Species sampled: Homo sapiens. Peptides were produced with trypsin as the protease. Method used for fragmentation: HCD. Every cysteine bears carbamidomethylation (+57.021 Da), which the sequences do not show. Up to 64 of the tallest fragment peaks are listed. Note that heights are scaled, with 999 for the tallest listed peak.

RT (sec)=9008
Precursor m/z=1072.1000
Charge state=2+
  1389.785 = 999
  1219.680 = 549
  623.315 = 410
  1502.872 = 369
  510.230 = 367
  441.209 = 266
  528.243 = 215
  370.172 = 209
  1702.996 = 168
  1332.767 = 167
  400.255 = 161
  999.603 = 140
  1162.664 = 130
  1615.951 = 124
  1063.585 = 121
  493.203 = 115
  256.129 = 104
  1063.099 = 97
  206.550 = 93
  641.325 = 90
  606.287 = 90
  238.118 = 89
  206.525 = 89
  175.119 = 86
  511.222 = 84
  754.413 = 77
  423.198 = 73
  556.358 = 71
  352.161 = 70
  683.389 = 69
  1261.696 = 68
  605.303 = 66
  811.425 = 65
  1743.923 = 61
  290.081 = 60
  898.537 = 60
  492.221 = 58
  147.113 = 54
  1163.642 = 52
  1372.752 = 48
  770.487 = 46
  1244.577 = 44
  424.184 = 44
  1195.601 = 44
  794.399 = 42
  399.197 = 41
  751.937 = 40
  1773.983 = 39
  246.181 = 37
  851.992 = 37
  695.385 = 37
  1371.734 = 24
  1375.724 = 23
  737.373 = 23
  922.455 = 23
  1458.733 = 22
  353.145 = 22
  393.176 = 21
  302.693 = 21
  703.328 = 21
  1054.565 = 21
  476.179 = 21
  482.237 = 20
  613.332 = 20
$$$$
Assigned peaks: 147.113 [y1], 238.118 [b2-H2O], 246.181 [y2], 256.129 [b2], 352.161 [b3-H2O], 353.145 [b3-NH3], 370.172 [b3], 393.176 [internal YTQ], 400.255 [y4], 423.198 [b4-H2O], 424.184 [b4-NH3], 441.209 [b4], 510.230 [b5-H2O], 511.222 [b5-NH3], 528.243 [b5], 556.358 [y5], 613.332 [a6], 623.315 [b6-H2O], 641.325 [b6], 695.385 [y13(2+)], 737.373 [b7-NH3], 751.937 [y14(2+)], 754.413 [b7], 770.487 [y7], 794.399 [b8-NH3], 811.425 [b8], 851.992 [y16(2+)], 898.537 [y8], 999.603 [y9], 1063.099 [precursor-H2O(2+)], 1063.585 [precursor-NH3(2+)], 1162.664 [y10], 1219.680 [y11], 1332.767 [y12], 1372.752 [y13-NH3], 1389.785 [y13], 1502.872 [y14], 1615.951 [y15], 1702.996 [y16], 1743.923 [b16]
Peptide: [Acetyl]-VNNASLIGLGYTQTLRPGVK
Confidence: confident
Mods: acetylation on the N-terminus; Monoisotopic mass: 2142.1797 Da; Precursor error: +2.7 ppm; Explained intensity: 83%; Bond coverage: 16 of 19; Neutral mass: 2142.185 Da; Residues the ladder does not order: V1-N2, T14-L15, P17-G18